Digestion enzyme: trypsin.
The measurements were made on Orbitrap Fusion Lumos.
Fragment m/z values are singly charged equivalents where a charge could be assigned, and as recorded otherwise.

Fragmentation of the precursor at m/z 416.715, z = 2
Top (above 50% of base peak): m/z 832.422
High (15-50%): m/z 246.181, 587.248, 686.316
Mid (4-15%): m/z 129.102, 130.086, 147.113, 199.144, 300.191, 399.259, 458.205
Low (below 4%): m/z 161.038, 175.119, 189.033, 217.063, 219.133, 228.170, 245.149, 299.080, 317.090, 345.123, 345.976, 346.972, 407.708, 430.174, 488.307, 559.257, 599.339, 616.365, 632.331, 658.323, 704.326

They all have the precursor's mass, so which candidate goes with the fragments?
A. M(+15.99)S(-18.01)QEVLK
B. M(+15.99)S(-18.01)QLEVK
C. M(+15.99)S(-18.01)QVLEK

Candidate B: M(+15.99)S(-18.01)QLEVK.

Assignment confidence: 90%
Marked peaks: 129.10 [y_1-H2O] | 130.09 [y_1-NH3] | 147.11 [y_1] | 217.06 [b_2] | 228.17 [y_2-H2O] | 246.18 [y_2] | 345.12 [b_3] | 407.71 [precursor-H2O++] | 458.21 [b_4] | 488.31 [y_4] | 559.26 [a_5] | 587.25 [b_5] | 599.34 [y_5-NH3] | 616.37 [y_5] | 658.32 [a_6] | 686.32 [b_6] | 832.42 [precursor]